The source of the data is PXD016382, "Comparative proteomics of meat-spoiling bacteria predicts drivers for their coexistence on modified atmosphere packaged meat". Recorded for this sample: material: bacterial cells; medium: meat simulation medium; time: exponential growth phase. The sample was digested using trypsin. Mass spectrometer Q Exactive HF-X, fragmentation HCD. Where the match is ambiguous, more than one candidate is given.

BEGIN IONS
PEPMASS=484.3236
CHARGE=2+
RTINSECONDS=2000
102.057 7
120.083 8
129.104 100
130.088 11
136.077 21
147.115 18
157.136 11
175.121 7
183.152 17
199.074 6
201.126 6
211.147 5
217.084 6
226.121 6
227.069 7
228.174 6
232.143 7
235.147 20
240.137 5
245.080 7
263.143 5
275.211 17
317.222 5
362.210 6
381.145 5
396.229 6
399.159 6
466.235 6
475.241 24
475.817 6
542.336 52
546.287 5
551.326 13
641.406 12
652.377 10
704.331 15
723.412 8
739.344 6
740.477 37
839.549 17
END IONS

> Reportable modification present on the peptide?
None to report.

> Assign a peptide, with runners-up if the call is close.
{"KVVVPQGLK": 0.99}

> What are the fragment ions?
{"147.115": "y1", "317.222": "y3", "542.336": "y5", "641.406": "y6", "740.477": "y7", "839.549": "y8", "228.174": "b2", "129.104": "y1-H2O", "130.088": "y1-NH3", "211.147": "b2-NH3", "396.229": "internal-PQGL"}

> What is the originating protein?
/ Glutamine transport system permease protein GlnP (TC 3.A.1.3.2) (C122C_0941, A0A9Q3SYM0, Leuconostoc gasicomitatum), residues 401 to 409.

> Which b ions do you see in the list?
b2.